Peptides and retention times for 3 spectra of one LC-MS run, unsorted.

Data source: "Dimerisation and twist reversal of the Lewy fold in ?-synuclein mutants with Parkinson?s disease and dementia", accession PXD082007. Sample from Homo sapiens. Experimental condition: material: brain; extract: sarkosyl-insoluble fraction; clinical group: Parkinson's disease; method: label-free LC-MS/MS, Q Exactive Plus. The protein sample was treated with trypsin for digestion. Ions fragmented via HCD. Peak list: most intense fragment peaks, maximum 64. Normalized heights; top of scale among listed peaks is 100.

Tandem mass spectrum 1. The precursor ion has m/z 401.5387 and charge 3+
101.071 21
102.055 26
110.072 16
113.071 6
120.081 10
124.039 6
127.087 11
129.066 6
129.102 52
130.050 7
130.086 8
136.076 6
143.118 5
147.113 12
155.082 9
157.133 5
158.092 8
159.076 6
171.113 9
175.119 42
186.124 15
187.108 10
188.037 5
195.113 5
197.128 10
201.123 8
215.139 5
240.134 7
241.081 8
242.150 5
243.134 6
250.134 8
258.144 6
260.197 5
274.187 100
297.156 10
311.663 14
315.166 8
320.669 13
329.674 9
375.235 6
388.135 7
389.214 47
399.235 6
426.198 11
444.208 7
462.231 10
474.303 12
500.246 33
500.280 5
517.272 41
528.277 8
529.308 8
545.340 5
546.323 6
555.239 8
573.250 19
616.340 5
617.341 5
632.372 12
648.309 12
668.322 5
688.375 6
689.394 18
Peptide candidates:
  GKEEELQDVR: 0.99
Fragment assignments:
101.071 → imm. Q
102.055 → imm. E
158.092 → y1-NH3+
175.119 → y1+
186.124 → b2+
195.113 → y3++
215.139 → int EL-CO
242.150 → int LQ
243.134 → int EL
250.134 → y4-H2O++
274.187 → y2+
297.156 → b3-H2O+
315.166 → b3+
388.135 → int EEE
389.214 → y3+
426.198 → b4-H2O+
444.208 → b4+
500.246 → y4-NH3+
517.272 → y4+
555.239 → b5-H2O+
573.250 → b5+
668.322 → b6-H2O+
Likely also present: LGSAVVTR (2+), giving b2+ 171.113, b3+ 258.144, y3+ 375.235, y4+ 474.303, y5+ 545.340, y6+ 632.372, y7+ 689.394
RT (min): 25.2

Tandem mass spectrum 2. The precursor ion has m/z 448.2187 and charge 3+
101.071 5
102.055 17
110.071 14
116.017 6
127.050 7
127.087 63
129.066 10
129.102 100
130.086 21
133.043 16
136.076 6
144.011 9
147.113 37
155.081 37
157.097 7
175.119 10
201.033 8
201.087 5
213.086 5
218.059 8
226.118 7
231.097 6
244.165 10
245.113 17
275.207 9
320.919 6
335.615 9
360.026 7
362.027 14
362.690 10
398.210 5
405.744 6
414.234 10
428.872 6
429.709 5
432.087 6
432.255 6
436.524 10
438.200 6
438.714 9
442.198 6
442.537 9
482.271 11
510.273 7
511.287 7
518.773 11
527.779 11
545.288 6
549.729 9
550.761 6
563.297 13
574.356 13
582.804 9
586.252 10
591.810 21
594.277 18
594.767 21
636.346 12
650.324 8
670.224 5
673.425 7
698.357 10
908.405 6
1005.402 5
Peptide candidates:
  C(+57.02)GAEDHVEAVKK: 0.99
Fragment assignments:
102.055 → imm. E
110.071 → imm. H
129.102 → y1-H2O+
130.086 → y1-NH3+
133.043 → a1+
147.113 → y1+
218.059 → b2+
275.207 → y2+
335.615 → b6++
405.744 → y7++
518.773 → y9-H2O++
527.779 → y9++
563.297 → y10++
574.356 → y5+
582.804 → y11-H2O++
591.810 → y11++
670.224 → b6+
673.425 → y6+
RT (min): 14.4

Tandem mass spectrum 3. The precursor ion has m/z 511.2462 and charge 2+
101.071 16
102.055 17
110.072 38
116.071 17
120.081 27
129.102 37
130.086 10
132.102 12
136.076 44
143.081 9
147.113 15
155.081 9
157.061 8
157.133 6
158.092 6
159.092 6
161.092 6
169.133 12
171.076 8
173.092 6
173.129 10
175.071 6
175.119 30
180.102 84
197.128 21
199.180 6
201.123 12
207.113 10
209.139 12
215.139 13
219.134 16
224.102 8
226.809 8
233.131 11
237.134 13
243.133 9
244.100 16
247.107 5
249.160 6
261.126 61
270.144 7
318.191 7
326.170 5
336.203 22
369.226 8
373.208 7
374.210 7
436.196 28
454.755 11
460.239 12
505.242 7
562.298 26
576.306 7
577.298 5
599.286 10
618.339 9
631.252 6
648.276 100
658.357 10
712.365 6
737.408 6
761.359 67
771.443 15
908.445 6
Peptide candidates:
  LM(+15.99)LPDTC(+57.02)R: 0.85
Fragment assignments:
158.092 → y1-NH3+
175.119 → y1+
197.128 → b2-CH4SO+
233.131 → a2+
261.126 → b2+
326.170 → int LPD
374.210 → b3+
436.196 → y3+
631.252 → y5-NH3+
648.276 → y5+
761.359 → y6+
RT (min): 66.3